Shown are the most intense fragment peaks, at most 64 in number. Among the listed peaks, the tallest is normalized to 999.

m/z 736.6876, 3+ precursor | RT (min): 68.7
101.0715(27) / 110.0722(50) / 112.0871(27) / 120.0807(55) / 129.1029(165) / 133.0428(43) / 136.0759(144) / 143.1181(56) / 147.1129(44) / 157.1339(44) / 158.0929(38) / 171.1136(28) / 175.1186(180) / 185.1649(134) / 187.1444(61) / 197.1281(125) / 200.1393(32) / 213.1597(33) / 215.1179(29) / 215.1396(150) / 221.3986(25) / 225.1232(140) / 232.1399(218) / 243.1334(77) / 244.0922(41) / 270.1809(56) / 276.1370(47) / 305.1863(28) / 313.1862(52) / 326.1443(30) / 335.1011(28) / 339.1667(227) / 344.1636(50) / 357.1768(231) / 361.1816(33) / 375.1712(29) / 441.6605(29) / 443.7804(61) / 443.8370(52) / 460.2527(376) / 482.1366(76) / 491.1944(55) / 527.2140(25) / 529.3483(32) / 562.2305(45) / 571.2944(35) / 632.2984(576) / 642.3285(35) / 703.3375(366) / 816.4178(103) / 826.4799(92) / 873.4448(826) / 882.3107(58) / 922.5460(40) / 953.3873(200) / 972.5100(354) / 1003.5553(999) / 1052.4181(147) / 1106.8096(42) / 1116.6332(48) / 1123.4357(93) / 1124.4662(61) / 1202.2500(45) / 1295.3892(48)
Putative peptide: SSC(cam)M(ox)PVM(ox)GVAAIVGLAGDVEGR (99%)
Molecular formula: C90H154N26O32S3 | Monoisotopic mass: 2207.0385 Da | Share of listed intensity explained: 53% | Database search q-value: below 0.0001 | Order not shown by the fragments: S1-C3, P5-G8, V9-A10, A11-I12, G17-D18
Fragment ions:
  873.4448 y(9)+
  632.2984 y(6)+
  460.2527 y(4)+
  703.3375 y(7)+
  972.5100 y(10)+
  232.1399 y(2)+
  175.1186 y(1)+
  1052.4181 b(10)+
  185.1649 int. IV-CO
  197.1281 int. PV
  816.4178 y(8)+
  482.1366 b(4)+
  882.3107 b(8)+
  270.1809 int. IVG
  143.1181 int. VA-CO
  491.1944 int. M(ox)PVM(ox)
  344.1636 int. M(ox)PV
  133.0428 immonium C(cam)
  244.0922 int. AGD
  158.0929 y(1)-NH3+
  361.1816 y(3)+
  213.1597 int. IV
  375.1712 int. M(ox)GVA
  335.1011 b(3)+
  171.1136 int. VA
  112.0871 immonium R-NH3
Likely interfering peptide: ELNIPFTEIIQR/2 at m/z 736.91, with b(2)+ 243.1334, b(3)+ 357.1768, y(4)+ 529.3483, y(8)+ 1003.5553, y(9)+ 1116.6332

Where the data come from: Sample details: material: cell pellet. Protease: trypsin. Instrument = Q Exactive.